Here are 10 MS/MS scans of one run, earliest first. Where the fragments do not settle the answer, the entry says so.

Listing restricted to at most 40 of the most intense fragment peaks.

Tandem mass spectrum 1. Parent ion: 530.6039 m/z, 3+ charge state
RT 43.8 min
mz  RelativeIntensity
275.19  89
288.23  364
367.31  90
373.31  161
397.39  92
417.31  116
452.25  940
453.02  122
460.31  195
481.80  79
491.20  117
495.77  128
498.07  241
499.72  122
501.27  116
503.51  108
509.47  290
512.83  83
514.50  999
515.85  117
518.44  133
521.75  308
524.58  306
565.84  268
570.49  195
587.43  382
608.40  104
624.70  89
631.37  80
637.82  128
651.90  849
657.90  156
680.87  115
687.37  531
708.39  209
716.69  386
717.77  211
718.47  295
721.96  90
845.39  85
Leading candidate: (tmt)-TEERPSEDELR, fair
Measured neutral mass: 1588.790 Da
Interpreted peaks:
y2	288.23
b4²⁺	373.31
y3	417.31
b2	460.31
y8²⁺	501.27
prec-H2O³⁺	524.58
y9²⁺	565.84
b8²⁺	587.43
b9²⁺	651.90
b10²⁺	708.39
y7	845.39

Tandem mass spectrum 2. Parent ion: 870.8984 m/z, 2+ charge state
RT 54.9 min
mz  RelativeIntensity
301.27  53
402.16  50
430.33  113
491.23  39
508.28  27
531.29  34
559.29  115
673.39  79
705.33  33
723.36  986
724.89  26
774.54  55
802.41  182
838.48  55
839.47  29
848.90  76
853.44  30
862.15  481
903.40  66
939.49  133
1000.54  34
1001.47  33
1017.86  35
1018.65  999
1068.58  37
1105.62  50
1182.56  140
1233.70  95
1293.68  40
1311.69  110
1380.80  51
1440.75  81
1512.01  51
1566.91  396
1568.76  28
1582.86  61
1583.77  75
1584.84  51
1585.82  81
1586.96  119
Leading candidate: (tmt)-AEENETDSQFADR, firm
Elemental formula: C68[13C]4H110N19[15N]O30
Monoisotopic mass: 1739.7801 Da
Precursor mass error: +1.2 ppm
Taxon: Paratrimastix pyriformis
Measured neutral mass: 1739.782 Da
Order not shown by the fragments: A11-D12
Interpreted peaks:
b1	301.27
a2	402.16
b2	430.33
y4-NH3	491.23
y4	508.28
a3	531.29
b3	559.29
b4	673.39
y6-H2O	705.33
y6	723.36
a5	774.54
b5	802.41
y7	838.48
y7 M+1	839.47
prec-H2O²⁺	862.15
b6	903.40
y8	939.49
b7-H2O	1000.54
b7	1018.65
y9	1068.58
b8	1105.62
y10	1182.56
b9	1233.70
y11-H2O	1293.68
y11	1311.69
b10	1380.80
y12	1440.75
b12	1566.91

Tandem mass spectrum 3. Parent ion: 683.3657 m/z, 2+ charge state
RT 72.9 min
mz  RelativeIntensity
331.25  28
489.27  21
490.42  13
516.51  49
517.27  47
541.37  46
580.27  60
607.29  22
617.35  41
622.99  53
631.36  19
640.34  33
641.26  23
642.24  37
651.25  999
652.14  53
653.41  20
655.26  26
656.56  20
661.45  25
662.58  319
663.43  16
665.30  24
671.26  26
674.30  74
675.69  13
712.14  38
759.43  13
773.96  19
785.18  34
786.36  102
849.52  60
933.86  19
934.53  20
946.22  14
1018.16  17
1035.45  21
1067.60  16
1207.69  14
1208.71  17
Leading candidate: (tmt)-TWPGDM(ox)GK(tmt), fair
Measured neutral mass: 1364.717 Da
Interpreted peaks:
b1	331.25
a2	489.27
b2	517.27
y3	580.27
b4	671.26
prec-H2O²⁺	674.30
b5	786.36
y6	849.52
y7	1035.45

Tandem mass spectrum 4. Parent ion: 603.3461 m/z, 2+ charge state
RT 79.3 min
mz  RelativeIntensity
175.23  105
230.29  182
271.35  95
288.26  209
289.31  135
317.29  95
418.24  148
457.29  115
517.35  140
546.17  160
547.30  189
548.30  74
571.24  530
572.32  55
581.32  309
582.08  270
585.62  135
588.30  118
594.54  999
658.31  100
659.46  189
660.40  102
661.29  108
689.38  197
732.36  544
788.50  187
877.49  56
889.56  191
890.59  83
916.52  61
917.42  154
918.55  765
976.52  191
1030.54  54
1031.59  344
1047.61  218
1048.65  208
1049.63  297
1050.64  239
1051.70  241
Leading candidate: (tmt)-STVSGAWLR, good
Elemental formula: C51[13C]4H89N14[15N]O15
Monoisotopic mass: 1204.6767 Da
Precursor mass error: +0.8 ppm
Taxon: Paratrimastix pyriformis
Measured neutral mass: 1204.678 Da
Order not shown by the fragments: S4-G5
Interpreted peaks:
y1	175.23
y2	288.26
b1	317.29
b2	418.24
y3-NH3	457.29
b3	517.35
prec-H2O²⁺	594.54
b5	661.29
y6	689.38
b6	732.36
y7	788.50
y8	889.56
y8 M+1	890.59
b7	918.55
b8	1031.59

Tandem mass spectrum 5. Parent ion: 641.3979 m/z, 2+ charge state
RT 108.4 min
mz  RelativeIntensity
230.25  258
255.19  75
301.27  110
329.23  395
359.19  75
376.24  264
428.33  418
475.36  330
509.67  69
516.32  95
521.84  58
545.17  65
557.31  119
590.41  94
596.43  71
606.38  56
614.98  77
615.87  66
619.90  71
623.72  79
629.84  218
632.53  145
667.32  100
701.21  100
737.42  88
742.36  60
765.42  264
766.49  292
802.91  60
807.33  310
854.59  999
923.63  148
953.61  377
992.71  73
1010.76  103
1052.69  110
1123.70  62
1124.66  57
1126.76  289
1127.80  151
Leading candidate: (tmt)-VVPAAVPFPR, good
Elemental formula: C59[13C]4H101N14[15N]O13
Monoisotopic mass: 1280.7808 Da
Precursor mass error: +0.4 ppm
Taxon: Paratrimastix pyriformis
Measured neutral mass: 1280.781 Da
Order not shown by the fragments: P3-A4, P7-F8, P9-R10
Interpreted peaks:
y2-NH3	255.19
a1	301.27
b1	329.23
b2	428.33
y4	516.32
b4	596.43
prec-H2O²⁺	632.53
b5	667.32
b6	766.49
y8	854.59
y9	953.61
b8-H2O	992.71
b8	1010.76

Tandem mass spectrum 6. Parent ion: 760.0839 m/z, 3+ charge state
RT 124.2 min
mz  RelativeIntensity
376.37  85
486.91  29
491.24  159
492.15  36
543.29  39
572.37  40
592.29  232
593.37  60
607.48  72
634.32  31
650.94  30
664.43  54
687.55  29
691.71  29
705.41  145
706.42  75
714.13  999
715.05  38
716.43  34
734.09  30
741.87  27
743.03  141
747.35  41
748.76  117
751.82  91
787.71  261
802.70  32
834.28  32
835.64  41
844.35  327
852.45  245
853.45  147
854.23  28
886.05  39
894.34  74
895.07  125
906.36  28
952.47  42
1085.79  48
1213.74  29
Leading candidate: (tmt)-ELAGNEELGANVFITDK(tmt), firm
Elemental formula: C95[13C]8H166N22[15N]2O33
Monoisotopic mass: 2277.2258 Da
Precursor mass error: +1.8 ppm
Taxon: Paratrimastix pyriformis
Measured neutral mass: 2277.230 Da
Order not shown by the fragments: E1-A10
Interpreted peaks:
y1	376.37
y2	491.24
y2 M+1	492.15
y3	592.29
y3 M+1	593.37
b10²⁺	607.48
b11²⁺	664.43
y4	705.41
y4 M+1	706.42
b12²⁺	714.13
b13²⁺	787.71
b14²⁺	844.35
y5	852.45
y5 M+1	853.45
b15²⁺	894.34

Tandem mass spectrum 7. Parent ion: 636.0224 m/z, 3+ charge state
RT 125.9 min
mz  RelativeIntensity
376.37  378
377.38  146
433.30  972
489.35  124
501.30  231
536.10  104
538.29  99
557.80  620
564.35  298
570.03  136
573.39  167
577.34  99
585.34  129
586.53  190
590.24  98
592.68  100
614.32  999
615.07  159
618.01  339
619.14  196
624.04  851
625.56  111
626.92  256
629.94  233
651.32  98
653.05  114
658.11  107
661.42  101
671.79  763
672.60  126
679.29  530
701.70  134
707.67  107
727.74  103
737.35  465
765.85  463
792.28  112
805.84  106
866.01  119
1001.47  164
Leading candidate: (tmt)-QQGFDPVLIDMGK(tmt), firm
Elemental formula: C80[13C]8H142N18[15N]2O24S
Monoisotopic mass: 1905.0436 Da
Precursor mass error: +0.9 ppm
Taxon: Paratrimastix pyriformis
Measured neutral mass: 1905.045 Da
Order not shown by the fragments: Q1-V7
Interpreted peaks:
y1	376.37
y2	433.30
b7²⁺	501.30
b8²⁺	557.80
y3	564.35
b9²⁺	614.32
y4-H2O	661.42
b10²⁺	671.79
y4	679.29
b11²⁺	737.35
b12²⁺	765.85
y5	792.28
b7	1001.47

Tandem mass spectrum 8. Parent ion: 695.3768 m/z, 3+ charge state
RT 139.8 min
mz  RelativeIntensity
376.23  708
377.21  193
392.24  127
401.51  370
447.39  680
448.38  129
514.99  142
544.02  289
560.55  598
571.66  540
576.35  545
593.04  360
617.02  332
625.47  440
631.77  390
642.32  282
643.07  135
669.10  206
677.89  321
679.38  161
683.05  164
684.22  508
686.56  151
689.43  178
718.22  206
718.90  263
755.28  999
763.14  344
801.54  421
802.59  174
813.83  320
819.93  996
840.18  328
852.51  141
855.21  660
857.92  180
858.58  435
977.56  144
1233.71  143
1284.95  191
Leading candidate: (tmt)-LAADPDFC(cam)LYLEAK(tmt), good
Elemental formula: C90[13C]8H152N18[15N]2O27S
Monoisotopic mass: 2083.1066 Da
Precursor mass error: +1.0 ppm
Taxon: Paratrimastix pyriformis
Measured neutral mass: 2083.109 Da
Order not shown by the fragments: L1-C8
Interpreted peaks:
y1	376.23
y1 M+1	377.21
y2	447.39
y2 M+1	448.38
b8²⁺	560.55
y3	576.35
b9²⁺	617.02
b5-H2O	679.38
y4	689.43
b11²⁺	755.28
y5	852.51
b13²⁺	855.21

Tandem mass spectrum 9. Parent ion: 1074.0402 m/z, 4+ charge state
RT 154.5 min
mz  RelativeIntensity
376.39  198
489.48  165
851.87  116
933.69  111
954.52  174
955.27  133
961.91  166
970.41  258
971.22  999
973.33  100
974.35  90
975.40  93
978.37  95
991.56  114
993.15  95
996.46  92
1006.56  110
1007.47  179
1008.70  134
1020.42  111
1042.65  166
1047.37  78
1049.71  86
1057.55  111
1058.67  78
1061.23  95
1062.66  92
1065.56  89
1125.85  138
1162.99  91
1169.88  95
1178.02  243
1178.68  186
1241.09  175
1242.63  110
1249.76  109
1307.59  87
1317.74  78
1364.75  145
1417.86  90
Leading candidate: (tmt)-RHALTNVRNPAIPPMGMEEALAQFGPSPGAQAM(ox)MTAER, speculative; (tmt)-RHALTNVRNPAIPPMGM(ox)EEALAQFGPSPGAQAMMTAER, speculative; (tmt)-RHALTNVRNPAIPPMGMEEALAQFGPSPGAQAMM(ox)TAER, speculative; (tmt)-RHALTNVRNPAIPPM(ox)GMEEALAQFGPSPGAQAMMTAER, speculative
The peaks do not settle the modification site.
Measured neutral mass: 4292.132 Da
Interpreted peaks for the first candidate:
y19²⁺	975.40
y9-NH3	1007.47
y22²⁺	1169.88
y11	1178.68
y27²⁺	1417.86

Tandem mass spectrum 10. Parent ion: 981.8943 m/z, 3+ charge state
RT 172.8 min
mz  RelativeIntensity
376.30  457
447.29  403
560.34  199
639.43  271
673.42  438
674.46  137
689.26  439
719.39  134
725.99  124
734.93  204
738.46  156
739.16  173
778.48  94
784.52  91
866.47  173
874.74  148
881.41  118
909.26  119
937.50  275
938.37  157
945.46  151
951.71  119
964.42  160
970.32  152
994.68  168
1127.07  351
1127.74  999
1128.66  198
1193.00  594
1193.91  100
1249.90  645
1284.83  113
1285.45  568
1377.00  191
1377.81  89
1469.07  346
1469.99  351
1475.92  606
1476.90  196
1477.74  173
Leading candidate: (tmt)-LSM(ox)AAFAGPDAVVPAQDLATVLLAK(tmt), good
Elemental formula: C128[13C]8H225N29[15N]2O38S
Monoisotopic mass: 2942.6557 Da
Precursor mass error: +1.8 ppm
Taxon: Paratrimastix pyriformis
Measured neutral mass: 2942.661 Da
Order not shown by the fragments: L1-A5, P9-A11, P14-V21
Interpreted peaks:
y1	376.30
y2	447.29
y3	560.34
b11²⁺	639.43
y4	673.42
y4 M+1	674.46
b12²⁺	689.26
b5	719.39
y12-H2O²⁺	725.99
y12²⁺	734.93
b13²⁺	738.46
y13²⁺	784.52
b6	866.47
b7	937.50
b7 M+1	938.37
b8	994.68
b21-H2O²⁺	1127.07
b22²⁺	1193.00
b24²⁺	1284.83
y12	1469.07
y12 M+1	1469.99
b13	1475.92
b13 M+1	1476.90

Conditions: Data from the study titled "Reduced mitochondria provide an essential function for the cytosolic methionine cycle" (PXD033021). Sample origin: Paratrimastix pyriformis. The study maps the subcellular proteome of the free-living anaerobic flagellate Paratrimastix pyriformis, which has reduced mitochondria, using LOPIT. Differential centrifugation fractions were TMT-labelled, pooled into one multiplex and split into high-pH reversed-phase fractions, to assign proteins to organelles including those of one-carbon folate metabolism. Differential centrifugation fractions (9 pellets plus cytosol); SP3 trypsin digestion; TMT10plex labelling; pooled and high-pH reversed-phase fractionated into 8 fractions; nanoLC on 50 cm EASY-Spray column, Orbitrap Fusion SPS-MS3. Conditions of this sample: material: cells; tmt channels: differential centrifugation subcellular fractions (LOPIT). For digestion, trypsin was used. Which instrument and fragmentation? Orbitrap Fusion and CID. The fragment scans are low resolution (about ±0.5 m/z).